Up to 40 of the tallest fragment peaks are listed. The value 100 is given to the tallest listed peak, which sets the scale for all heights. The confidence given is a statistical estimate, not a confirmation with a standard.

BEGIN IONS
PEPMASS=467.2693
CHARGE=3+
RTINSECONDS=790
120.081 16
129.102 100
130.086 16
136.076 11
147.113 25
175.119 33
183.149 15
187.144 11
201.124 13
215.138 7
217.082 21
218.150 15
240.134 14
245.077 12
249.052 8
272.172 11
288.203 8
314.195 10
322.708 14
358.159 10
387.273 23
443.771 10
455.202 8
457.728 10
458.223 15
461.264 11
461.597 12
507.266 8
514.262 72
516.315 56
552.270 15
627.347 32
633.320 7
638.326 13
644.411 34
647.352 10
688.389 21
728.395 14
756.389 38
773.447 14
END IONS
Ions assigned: 175.119 (y1 +R), 288.203 (y2 +L), 387.273 (y3 +V), 516.315 (y4 +E), 644.411 (y5 +K), 322.708 (y5 2+), 773.447 (y6 +E), 443.771 (y7 2+ +L), 514.262 (b4), 627.347 (b5 +L), 756.389 (b6 +E), 507.266 (b8 2+ +KE), 314.195 (y5-NH3 2+), 728.395 (a6), 461.264 (prec-H2O 3+), 461.597 (prec-NH3 3+), 217.082 (internal ED-CO), 245.077 (internal ED), 358.159 (internal IED)
Shortlist:
1. RIEDLEKEVLR, probability 99%
Modifications: none
Calculated monoisotopic mass: 1398.7831 Da
Matched intensity: 54%
Backbone bonds with an ion: 7 of 10
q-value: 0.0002
Measured neutral mass: 1398.786 Da

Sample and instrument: Recorded for this sample: strain: H9c2. Digested with trypsin. Fragmented by HCD.